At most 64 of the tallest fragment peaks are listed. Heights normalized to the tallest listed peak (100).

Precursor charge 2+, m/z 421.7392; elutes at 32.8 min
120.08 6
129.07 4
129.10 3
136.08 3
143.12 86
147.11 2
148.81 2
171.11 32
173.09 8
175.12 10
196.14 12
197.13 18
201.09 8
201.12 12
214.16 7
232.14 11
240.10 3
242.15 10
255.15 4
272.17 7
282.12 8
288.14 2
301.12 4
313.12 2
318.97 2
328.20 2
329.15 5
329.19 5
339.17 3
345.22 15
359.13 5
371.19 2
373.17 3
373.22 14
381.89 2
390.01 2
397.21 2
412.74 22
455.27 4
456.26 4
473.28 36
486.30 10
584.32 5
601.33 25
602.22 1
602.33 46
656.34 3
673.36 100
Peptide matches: {"QIDITPR": 0.98}
Molecular formula: C36H63N11O12
Error: -2.3 ppm
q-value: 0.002
Fragment matches:
175.12	y1
214.16	a2
242.15	b2
255.15	y2-NH3
272.17	y2
339.17	b3-H2O
373.22	y3
412.74	precursor-H2O++
486.30	y4
601.33	y5

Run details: The study's record names Lathyrus oleraceus and Aspergillus oryzae RIB40. Conditions of this sample: material: aqueous extract of colonized pea; time: 7 days; medium: whole yellow pea (solid-state fermentation). Digestion: trypsin. MS/MS acquired on Orbitrap Exploris 480.